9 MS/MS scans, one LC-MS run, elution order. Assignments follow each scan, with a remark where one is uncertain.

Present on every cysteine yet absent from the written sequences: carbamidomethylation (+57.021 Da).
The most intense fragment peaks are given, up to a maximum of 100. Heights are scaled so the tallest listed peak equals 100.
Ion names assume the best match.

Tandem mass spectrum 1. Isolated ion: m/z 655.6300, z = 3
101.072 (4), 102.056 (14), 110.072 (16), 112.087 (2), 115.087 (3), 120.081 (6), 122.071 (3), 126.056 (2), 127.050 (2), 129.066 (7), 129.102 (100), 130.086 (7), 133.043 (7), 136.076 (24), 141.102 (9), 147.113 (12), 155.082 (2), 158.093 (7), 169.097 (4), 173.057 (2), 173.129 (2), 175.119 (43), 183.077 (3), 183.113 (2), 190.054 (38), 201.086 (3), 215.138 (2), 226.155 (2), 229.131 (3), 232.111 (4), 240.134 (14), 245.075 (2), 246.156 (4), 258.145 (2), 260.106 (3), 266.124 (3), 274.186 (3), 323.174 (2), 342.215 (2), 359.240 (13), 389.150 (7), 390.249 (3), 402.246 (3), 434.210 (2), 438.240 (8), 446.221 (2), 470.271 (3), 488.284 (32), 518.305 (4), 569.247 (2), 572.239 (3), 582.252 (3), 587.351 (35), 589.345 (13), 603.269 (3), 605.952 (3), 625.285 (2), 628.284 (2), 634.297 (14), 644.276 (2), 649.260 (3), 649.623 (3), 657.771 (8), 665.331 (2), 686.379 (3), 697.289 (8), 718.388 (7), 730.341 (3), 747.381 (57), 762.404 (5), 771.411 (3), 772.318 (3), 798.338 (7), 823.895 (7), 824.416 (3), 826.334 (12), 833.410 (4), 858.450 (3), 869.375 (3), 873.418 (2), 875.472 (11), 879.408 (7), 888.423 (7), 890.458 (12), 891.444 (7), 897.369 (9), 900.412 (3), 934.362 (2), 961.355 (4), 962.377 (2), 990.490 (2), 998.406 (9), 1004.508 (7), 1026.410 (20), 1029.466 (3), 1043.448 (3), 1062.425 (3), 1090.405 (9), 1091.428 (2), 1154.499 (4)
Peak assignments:
y1 175.12
y2 246.16
y3 359.24
y4 488.28
y5 587.35
y6 747.38
y7 875.47
y7(2+) 438.24
y8 1004.51
y14(2+) 823.90
y15(2+) 888.42
b1 190.05
b8 961.36
b9 1090.41
y1-17 158.09
y2-17 229.13
y3-17 342.22
y4-18 470.27
y6-17 730.34
y7-17 858.45
y15-18(2+) 879.41
b6-64 697.29
b7-64 826.33
b8-64 897.37
b9-64 1026.41
b10-64 1154.50
p-64(3+) 634.30
p-18(3+) 649.62
internal CVE 389.15
Imm-E 102.06
Imm-R-17 112.09
Imm-C(cam) 133.04
Hits:
* (ac)-M(ox)EGNRDEAEKCVEIAR, confident
Bond coverage: 10 of 15; Measured neutral mass: 1963.868 Da

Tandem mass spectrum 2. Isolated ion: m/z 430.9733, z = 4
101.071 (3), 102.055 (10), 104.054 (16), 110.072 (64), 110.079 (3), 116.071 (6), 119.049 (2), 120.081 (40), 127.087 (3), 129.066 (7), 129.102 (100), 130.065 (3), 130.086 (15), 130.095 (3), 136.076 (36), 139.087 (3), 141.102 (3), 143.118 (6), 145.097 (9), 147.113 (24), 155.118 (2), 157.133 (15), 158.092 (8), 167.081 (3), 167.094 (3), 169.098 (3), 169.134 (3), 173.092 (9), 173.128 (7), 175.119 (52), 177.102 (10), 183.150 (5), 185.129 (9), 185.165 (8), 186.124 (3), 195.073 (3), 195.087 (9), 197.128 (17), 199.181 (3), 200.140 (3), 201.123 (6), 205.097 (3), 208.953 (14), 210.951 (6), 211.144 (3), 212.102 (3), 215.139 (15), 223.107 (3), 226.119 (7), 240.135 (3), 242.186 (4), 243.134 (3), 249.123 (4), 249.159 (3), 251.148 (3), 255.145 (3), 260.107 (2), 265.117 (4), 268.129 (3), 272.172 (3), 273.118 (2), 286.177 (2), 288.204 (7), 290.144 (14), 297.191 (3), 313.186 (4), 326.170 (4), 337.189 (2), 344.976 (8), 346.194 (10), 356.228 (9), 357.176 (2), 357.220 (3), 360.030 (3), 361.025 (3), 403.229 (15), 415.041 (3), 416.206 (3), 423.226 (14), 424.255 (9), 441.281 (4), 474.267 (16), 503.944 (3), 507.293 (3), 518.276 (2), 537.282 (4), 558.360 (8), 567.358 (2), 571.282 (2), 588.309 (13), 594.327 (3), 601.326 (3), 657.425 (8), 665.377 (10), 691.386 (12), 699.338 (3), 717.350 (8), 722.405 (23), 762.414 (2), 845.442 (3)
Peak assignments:
y1 175.12
y2 290.14
y3 403.23
y4 474.27
y5 588.31
y6 717.35
y7 845.44
y7(2+) 423.23
y9(2+) 537.28
y10(2+) 601.33
b2 260.11
y1-17 158.09
y2-17 273.12
y5-17 571.28
y6-18 699.34
Imm-Q 101.07
Imm-E 102.06
Imm-M 104.05
Hits:
* MQM(ox)LKLDKENAIDR, tentative
* MQM(ox)LKLDKENALDR, tentative
I/L variants: identical fragment masses.
Measured neutral mass: 1719.864 Da

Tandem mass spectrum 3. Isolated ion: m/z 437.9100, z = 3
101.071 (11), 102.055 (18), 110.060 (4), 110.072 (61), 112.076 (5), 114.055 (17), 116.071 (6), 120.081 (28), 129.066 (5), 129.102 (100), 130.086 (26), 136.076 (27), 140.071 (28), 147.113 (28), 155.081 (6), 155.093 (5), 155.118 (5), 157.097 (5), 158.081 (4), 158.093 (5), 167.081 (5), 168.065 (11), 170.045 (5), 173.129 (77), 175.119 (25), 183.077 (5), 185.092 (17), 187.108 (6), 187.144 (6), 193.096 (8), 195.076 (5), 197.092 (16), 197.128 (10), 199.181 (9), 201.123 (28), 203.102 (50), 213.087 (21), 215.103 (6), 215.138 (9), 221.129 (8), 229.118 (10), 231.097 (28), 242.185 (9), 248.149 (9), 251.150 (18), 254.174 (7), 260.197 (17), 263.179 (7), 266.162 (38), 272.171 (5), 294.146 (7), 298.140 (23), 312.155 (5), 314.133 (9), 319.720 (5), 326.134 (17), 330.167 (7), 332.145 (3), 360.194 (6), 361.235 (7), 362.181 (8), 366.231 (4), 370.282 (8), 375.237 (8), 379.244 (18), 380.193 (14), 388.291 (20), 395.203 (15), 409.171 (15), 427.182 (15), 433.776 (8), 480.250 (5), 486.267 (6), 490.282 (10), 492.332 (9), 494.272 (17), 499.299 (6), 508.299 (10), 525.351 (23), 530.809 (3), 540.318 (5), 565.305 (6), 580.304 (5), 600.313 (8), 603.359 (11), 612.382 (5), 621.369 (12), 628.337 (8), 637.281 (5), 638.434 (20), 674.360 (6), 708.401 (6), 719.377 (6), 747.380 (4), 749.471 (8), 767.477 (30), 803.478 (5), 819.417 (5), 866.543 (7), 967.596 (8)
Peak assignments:
y1 147.11
y2 260.20
y3 388.29
y4 525.35
y4(2+) 263.18
y5 638.43
y5(2+) 319.72
y6 767.48
y7 866.54
y7(2+) 433.78
y8 967.60
y1-18 129.10
y1-17 130.09
y2-18 242.19
y3-18 370.28
y6-18 749.47
y6-18(2+) 375.24
internal ETV-18 312.16
internal TET-18 314.13
internal ETV 330.17
internal TET 332.15
internal ELH-18 362.18
internal LHK 379.24
internal ELH 380.19
internal LHKL 492.33
Imm-E 102.06
Imm-H 110.07
Hits:
* (carb)-ATETVELHKLK, fairly confident
Bond coverage: 8 of 10; Measured neutral mass: 1310.708 Da

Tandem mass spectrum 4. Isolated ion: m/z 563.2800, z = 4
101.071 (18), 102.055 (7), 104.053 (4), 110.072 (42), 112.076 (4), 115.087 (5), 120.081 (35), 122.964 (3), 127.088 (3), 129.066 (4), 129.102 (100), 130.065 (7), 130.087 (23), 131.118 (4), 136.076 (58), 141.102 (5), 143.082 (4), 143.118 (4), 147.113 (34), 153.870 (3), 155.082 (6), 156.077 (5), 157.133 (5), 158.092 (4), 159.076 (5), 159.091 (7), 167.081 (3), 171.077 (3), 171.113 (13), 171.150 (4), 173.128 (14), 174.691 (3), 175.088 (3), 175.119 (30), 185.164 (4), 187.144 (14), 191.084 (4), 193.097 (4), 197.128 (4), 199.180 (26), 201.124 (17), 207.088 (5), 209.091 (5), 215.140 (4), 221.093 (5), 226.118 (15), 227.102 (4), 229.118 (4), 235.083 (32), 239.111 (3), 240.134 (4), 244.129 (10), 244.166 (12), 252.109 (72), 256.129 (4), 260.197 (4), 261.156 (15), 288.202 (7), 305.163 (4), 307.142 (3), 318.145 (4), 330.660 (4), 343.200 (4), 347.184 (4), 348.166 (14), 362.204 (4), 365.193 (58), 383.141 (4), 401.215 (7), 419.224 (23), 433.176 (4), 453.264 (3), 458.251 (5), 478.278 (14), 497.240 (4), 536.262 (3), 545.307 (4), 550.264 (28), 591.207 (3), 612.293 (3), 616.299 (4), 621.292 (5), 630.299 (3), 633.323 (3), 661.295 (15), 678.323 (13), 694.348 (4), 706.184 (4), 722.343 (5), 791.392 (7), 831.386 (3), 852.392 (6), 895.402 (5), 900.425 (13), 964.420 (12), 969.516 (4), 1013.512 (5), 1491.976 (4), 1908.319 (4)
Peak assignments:
y1 147.11
y2 261.16
y3 362.20
y4 419.22
y5 550.26
y6 678.32
b2 252.11
b3 365.19
b4 478.28
b9(2+) 536.26
b11(2+) 630.30
y1-18 129.10
y1-17 130.09
y2-17 244.13
y4-18 401.22
y6-17 661.30
y6-18(2+) 330.66
b2-17 235.08
b3-18 347.18
b3-17 348.17
b11-18(2+) 621.29
internal GT 159.08
internal IS-28 173.13
internal TI-28 187.14
internal TI-18 197.13
internal IS 201.12
internal TI 215.14
Imm-Q 101.07
Imm-M 104.05
Imm-H 110.07
Hits:
* NHILPPM(ox)DHSTISLQMGTNK, confident
Bond coverage: 11 of 19; Measured neutral mass: 2249.091 Da

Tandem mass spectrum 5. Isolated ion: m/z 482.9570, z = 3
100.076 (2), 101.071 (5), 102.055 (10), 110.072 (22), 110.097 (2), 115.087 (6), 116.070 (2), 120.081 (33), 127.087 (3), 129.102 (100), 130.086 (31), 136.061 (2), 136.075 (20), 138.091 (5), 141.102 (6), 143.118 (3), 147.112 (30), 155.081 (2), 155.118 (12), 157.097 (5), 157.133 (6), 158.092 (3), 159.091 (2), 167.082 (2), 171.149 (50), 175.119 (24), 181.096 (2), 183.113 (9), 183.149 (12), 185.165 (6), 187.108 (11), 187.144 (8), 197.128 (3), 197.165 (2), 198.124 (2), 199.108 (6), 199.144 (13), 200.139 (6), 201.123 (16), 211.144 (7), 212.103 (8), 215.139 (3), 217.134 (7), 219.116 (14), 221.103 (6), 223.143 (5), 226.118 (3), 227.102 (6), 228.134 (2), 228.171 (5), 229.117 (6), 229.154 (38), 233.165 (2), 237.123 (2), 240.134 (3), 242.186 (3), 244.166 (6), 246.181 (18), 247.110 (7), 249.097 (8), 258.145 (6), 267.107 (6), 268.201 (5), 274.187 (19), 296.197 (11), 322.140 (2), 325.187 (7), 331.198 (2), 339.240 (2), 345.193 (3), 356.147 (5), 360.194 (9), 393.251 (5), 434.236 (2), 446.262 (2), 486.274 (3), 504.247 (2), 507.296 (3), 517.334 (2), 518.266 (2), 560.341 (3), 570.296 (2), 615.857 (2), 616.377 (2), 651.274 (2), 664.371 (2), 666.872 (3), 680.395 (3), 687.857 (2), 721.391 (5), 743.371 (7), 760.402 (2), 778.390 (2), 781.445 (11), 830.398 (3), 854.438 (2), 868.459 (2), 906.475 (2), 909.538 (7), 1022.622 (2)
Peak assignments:
y1 147.11
y2 246.18
y5 517.33
y6 680.40
y7 781.45
y8 909.54
y9 1022.62
y10(2+) 560.34
b2 199.14
y1-18 129.10
y1-17 130.09
y2-18 228.17
y2-17 229.15
y11-18(2+) 615.86
a2 171.15
internal TYG 322.14
internal PLK 339.24
Imm-E 102.06
Imm-Y 136.08
Hits:
* VVEPLKTYGTIVK, confident
Bond coverage: 9 of 12; Measured neutral mass: 1445.849 Da

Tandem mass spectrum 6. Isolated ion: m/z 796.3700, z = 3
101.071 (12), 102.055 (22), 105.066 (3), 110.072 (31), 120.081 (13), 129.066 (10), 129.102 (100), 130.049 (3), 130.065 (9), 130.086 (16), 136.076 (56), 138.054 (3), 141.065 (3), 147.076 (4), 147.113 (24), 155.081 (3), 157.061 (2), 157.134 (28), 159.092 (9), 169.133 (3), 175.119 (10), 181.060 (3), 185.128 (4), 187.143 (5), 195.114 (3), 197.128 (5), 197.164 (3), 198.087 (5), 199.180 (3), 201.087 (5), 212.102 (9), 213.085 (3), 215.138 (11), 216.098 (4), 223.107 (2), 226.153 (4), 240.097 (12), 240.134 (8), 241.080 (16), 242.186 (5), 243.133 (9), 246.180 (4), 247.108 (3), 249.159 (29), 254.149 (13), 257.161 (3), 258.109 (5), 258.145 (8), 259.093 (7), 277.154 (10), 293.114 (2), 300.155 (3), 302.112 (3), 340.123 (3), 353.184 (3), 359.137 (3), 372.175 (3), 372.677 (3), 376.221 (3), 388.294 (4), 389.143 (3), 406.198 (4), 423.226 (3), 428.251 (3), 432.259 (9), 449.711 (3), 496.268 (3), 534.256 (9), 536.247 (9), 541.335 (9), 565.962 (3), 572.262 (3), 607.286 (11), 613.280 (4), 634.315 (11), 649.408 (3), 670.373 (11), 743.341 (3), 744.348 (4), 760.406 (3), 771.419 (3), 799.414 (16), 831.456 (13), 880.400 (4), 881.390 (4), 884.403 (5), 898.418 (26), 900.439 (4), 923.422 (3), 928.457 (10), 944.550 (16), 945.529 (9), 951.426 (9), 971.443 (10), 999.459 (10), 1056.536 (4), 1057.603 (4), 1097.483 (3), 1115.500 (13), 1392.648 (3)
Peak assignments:
y1 147.11
y2 246.18
y3 432.26
y5 634.32
y7 884.40
y8 971.44
y10 1115.50
b4 428.25
b5 541.34
b6 670.37
b7 799.41
b8 928.46
y1-18 129.10
y1-17 130.09
y10-18 1097.48
y11-18(2+) 613.28
b14-18(2+) 743.34
a7 771.42
internal VAE 300.16
internal ELE 372.18
internal SDW 389.14
Imm-Q 101.07
Imm-E 102.06
Imm-Y 136.08
Imm-W 159.09
Hits:
* KVAELEEEQ(deam)SQGSSSYSDWVK, tentative
* KVAELEEEQSQ(deam)GSSSYSDWVK, doubtful
* KVAELEEEQSQGSSSYSDWVK via the M+1 peak, doubtful
Measured neutral mass: 2386.088 Da

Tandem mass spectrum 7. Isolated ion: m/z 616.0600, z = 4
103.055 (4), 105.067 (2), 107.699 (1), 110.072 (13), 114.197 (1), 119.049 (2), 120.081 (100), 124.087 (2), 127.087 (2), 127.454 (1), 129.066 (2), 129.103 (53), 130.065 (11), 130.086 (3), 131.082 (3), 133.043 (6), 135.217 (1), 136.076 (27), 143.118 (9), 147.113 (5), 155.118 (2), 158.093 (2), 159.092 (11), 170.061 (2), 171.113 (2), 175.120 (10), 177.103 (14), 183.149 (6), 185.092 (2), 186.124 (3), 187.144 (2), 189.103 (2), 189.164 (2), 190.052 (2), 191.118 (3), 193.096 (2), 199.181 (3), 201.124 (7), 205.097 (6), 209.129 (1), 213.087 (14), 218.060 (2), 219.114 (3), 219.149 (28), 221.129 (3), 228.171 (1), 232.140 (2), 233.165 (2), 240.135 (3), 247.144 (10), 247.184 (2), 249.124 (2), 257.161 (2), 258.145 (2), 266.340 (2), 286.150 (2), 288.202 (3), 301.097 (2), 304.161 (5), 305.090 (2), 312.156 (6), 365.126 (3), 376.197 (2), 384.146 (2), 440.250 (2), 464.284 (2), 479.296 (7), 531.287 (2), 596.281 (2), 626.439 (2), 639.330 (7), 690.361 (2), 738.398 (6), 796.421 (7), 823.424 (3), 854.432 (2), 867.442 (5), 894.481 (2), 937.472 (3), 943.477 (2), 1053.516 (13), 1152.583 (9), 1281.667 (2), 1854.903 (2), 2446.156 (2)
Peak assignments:
y1 147.11
y4 479.30
y5 639.33
y6 738.40
y7 867.44
y8 1053.52
y9 1152.58
y13(2+) 796.42
y13(3+) 531.29
b2 247.14
y1-18 129.10
y1-17 130.09
a2 219.15
internal VA-28 143.12
internal VA 171.11
internal GF-28 177.10
internal PD-28 185.09
internal GK 186.12
internal GF 205.10
internal PD 213.09
internal CG 218.06
internal FT-28 221.13
internal VK 228.17
internal VAS-18 240.14
internal FT 249.12
internal VAS 258.15
internal SCG 305.09
internal PDV 312.16
internal CGF 365.13
internal PDVK 440.25
Imm-F 120.08
Imm-C(cam) 133.04
Imm-W 159.09
Hits:
* FVASCGFTPDVKVWEVCFGKK, fairly confident
Bond coverage: 9 of 20; Measured neutral mass: 2460.211 Da

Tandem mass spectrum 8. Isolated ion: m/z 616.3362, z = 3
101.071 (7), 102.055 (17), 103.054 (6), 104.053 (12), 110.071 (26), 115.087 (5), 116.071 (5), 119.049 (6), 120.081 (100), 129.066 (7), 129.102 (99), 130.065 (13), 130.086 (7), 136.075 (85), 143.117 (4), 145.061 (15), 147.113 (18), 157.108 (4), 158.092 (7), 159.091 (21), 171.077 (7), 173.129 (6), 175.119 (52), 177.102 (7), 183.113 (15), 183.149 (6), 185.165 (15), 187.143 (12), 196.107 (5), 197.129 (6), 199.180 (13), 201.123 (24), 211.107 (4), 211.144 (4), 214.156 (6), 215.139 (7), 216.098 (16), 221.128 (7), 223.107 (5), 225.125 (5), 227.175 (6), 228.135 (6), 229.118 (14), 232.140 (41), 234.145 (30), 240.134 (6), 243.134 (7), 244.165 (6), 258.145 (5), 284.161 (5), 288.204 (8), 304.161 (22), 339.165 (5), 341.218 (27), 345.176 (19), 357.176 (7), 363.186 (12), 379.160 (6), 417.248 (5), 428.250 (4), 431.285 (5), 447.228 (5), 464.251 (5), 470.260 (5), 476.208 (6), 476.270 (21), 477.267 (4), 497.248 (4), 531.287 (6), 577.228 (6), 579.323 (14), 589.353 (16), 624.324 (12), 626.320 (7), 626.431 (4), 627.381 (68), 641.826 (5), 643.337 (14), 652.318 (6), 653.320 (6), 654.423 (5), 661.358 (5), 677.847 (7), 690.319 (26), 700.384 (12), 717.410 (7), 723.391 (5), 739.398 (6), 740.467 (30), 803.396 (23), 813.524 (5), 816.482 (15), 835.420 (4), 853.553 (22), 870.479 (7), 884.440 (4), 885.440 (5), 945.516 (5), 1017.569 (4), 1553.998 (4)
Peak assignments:
y1 147.11
y2 234.15
y3 363.19
y4 476.27
y5 589.35
y6 717.41
y7 816.48
y8 945.52
b5 577.23
b6 690.32
b7 803.40
y1-18 129.10
y1-17 130.09
y3-18 345.18
y6-17 700.38
y11-17(2+) 627.38
b7-64 739.40
b8-18 884.44
b8-17 885.44
b12-17(2+) 677.85
internal EVQ-18 339.17
internal VQL 341.22
internal EVQ 357.18
internal DKAL 428.25
internal EVQL 470.26
Imm-Q 101.07
Imm-E 102.06
Imm-M 104.05
Hits:
* M(ox)DDKALLVEVQLLESK, fairly confident
Bond coverage: 11 of 15; Measured neutral mass: 1845.987 Da

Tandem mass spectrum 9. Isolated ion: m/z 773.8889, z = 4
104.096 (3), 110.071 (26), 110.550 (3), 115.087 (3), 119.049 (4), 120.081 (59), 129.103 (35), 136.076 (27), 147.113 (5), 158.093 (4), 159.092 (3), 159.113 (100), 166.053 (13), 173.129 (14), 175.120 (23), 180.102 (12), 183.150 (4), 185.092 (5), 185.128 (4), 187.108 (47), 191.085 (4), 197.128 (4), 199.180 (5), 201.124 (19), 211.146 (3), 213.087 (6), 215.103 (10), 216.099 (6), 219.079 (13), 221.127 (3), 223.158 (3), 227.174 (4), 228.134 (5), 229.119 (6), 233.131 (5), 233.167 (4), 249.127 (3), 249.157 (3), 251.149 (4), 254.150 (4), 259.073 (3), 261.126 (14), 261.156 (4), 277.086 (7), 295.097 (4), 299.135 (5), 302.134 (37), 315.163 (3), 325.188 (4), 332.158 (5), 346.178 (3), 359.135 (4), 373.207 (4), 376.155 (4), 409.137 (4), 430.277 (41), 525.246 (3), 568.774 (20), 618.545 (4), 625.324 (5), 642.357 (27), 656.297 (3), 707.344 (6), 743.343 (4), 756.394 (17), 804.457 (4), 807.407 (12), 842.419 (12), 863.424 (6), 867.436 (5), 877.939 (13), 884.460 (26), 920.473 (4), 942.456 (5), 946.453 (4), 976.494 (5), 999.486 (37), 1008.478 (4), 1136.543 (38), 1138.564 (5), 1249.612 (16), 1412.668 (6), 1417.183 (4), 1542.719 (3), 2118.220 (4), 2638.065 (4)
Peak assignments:
y1 175.12
y4 430.28
y6 642.36
y7 756.39
y8 884.46
y9 999.49
y10 1136.54
y10(2+) 568.77
y11 1249.61
y11(2+) 625.32
y15(2+) 842.42
y16(2+) 877.94
b2 187.11
b3 302.13
y1-17 158.09
y8-17 867.44
y17-18(2+) 942.46
a2 159.11
internal VT-28 173.13
internal PD-28 185.09
internal AL 185.13
internal M(ox)A-28 191.09
internal LL-28 199.18
internal VT 201.12
internal PD 213.09
internal VD 215.10
internal TN 216.10
internal M(ox)A 219.08
internal LL 227.17
internal LM(ox)-28 233.13
internal LH 251.15
internal LM(ox) 261.13
internal VTN 315.16
Imm-H 110.07
Imm-F 120.08
Imm-Y 136.08
Hits:
* SVDVTNTTFLLM(ox)AASIYLHDQNPDAALR, fairly confident
Bond coverage: 12 of 27; Measured neutral mass: 3091.526 Da

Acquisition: Taxonomy: Homo sapiens. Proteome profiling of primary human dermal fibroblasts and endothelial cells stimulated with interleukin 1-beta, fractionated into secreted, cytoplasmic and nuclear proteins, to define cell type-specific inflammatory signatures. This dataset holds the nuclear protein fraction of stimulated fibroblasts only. The sample was digested using trypsin. The spectra were recorded with HCD fragmentation.